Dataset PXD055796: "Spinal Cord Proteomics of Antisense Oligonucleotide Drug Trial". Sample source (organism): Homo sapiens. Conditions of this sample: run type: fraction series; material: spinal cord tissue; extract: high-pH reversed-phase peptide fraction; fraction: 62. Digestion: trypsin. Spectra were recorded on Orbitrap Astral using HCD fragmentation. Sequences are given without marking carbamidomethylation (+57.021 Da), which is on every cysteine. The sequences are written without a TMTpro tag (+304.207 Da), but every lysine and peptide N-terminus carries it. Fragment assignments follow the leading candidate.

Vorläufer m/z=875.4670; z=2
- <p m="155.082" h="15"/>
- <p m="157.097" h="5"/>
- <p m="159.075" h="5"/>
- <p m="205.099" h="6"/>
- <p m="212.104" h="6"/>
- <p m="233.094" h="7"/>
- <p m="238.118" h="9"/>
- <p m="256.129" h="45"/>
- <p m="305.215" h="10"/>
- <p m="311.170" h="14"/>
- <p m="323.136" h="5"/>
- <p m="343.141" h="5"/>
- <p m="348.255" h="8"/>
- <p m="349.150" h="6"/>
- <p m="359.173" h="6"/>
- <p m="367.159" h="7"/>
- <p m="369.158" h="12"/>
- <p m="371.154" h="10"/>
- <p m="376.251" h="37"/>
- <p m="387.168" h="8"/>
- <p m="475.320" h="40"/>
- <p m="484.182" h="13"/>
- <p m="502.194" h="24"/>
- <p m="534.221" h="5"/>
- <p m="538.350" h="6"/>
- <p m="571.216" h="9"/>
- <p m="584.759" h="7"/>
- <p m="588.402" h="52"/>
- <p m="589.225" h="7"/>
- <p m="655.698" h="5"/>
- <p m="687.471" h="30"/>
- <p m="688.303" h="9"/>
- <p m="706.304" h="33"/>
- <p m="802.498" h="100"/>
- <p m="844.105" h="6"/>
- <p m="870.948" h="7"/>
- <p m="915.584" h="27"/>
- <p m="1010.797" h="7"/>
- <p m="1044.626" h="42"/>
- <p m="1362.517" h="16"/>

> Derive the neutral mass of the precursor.
Mass (neutral) 1748.919 Da, computed as (m/z − 1.00728) × 2.

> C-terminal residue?
Valine [V].

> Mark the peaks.
  155.082 internal PG
  159.075 internal GT
  205.099 internal TM-CO
  233.094 internal TM
  238.118 internal PGT-H2O
  256.129 internal PGT
  305.215 tag ion
  348.255 a1
  376.251 b1
  387.168 internal PGTM
  475.320 b2
  502.194 internal PGTMD
  534.221 y5-H2O
  588.402 b3
  589.225 internal PGTMDS
  687.471 b4
  688.303 y7-H2O
  706.304 y7
  802.498 b5
  915.584 b6
  1044.626 b7

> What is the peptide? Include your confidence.
1. AVLVDLEPGTMDSV: 99%

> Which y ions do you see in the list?
y7.

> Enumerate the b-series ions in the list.
b1, b2, b3, b4, b5, b6 and b7.